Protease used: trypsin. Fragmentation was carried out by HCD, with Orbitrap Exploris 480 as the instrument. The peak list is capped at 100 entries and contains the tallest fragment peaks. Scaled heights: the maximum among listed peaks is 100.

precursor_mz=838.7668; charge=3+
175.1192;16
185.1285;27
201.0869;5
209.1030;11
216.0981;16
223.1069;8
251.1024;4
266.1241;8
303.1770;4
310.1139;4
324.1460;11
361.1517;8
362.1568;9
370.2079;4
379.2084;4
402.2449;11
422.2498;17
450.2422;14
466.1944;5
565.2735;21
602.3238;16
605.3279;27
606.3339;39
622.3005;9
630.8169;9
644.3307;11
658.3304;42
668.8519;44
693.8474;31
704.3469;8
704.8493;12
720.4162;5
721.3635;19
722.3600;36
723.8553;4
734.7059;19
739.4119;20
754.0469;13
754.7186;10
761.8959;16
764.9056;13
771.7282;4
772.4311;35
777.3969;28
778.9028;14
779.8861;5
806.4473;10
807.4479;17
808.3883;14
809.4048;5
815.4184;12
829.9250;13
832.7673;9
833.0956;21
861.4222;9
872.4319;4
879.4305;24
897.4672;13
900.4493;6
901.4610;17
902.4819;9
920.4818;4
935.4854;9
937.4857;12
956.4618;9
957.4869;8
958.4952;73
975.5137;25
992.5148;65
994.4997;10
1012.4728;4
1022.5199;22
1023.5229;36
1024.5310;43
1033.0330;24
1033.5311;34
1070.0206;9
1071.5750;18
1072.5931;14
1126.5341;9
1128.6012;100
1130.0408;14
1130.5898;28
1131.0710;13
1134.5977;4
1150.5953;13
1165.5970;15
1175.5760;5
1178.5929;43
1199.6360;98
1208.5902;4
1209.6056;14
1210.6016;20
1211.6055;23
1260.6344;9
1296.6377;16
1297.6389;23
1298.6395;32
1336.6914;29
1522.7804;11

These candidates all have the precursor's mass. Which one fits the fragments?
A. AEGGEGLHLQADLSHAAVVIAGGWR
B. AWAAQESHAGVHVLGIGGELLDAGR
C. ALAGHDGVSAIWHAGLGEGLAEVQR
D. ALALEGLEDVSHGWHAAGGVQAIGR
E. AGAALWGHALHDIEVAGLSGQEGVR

Candidate C: ALAGHDGVSAIWHAGLGEGLAEVQR. Matched fragment ions of the b and y series: 3 for A, 3 for B, 31 for C, 5 for D and 4 for E.

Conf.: 99%
Fragment assignments:
- 175.1192: y1
- 303.1770: y2
- 402.2449: y3
- 602.3238: y5
- 772.4311: y7
- 958.4952: y9
- 1071.5750: y10
- 1128.6012: y11
- 1199.6360: y12
- 1336.6914: y13
- 668.8519: y13^2+
- 1522.7804: y14
- 761.8959: y14^2+
- 897.4672: y17^2+
- 975.5137: y19^2+
- 1033.0330: y20^2+
- 1165.5970: y23^2+
- 777.3969: y23^3+
- 185.1285: b2
- 450.2422: b5
- 565.2735: b6
- 622.3005: b7
- 721.3635: b8
- 808.3883: b9
- 879.4305: b10
- 992.5148: b11
- 1178.5929: b12
- 658.3304: b13^2+
- 693.8474: b14^2+
- 722.3600: b15^2+
- 778.9028: b16^2+
- 900.4493: b19^2+
- 861.4222: b10-H2O
- 1297.6389: b13-H2O
- 422.2498: a5
- 1150.5953: a12
- 832.7673: precursor-H2O^3+
- 833.0956: precursor-NH3^3+
- 201.0869: int AE
- 209.1030: int HA
- 266.1241: int AGH
- 310.1139: int GHD
- 324.1460: int WH
- 379.2084: int LAGH
- 1033.5311: y20^2+ 13C
- 1298.6395: b13-H2O 13C